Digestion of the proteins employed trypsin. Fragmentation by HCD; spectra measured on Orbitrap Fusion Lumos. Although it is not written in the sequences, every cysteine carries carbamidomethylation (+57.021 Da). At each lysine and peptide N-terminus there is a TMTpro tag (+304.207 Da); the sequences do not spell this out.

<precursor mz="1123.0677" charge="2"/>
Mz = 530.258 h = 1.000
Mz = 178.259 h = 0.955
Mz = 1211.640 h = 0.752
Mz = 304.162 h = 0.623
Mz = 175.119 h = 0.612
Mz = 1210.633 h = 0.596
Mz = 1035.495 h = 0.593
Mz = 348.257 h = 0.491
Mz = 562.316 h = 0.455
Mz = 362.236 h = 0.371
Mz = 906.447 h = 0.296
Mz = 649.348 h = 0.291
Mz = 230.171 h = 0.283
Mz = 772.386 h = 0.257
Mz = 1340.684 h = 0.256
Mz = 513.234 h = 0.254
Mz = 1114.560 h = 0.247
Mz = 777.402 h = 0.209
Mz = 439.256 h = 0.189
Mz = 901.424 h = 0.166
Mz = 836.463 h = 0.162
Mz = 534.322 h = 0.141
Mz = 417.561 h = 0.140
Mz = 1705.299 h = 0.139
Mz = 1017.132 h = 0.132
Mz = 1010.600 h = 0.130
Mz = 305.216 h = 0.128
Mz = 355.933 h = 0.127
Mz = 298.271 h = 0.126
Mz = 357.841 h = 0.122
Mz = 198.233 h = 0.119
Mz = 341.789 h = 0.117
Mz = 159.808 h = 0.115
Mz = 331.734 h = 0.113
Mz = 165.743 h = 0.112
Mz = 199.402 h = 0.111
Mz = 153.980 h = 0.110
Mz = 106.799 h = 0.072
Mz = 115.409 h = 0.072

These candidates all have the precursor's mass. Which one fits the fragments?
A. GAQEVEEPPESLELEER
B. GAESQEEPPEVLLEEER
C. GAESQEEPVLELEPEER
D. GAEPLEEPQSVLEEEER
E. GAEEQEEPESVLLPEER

GAESQEEPVLELEPEER, choice C. Totals of matched b and y ions: 3 for A, 9 for B, 12 for C, 4 for D and 6 for E.

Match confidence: confident, 99%
Fragment ions:
530.258  y4
1211.640  y10 M+1
304.162  y2
175.119  y1
1210.633  y10
1035.495  b7
562.316  b3
362.236  b1
906.447  b6
649.348  b4
772.386  y6
513.234  y4-NH3
777.402  b5
439.256  int EPVL
901.424  y7
534.322  a3
305.216  intact tag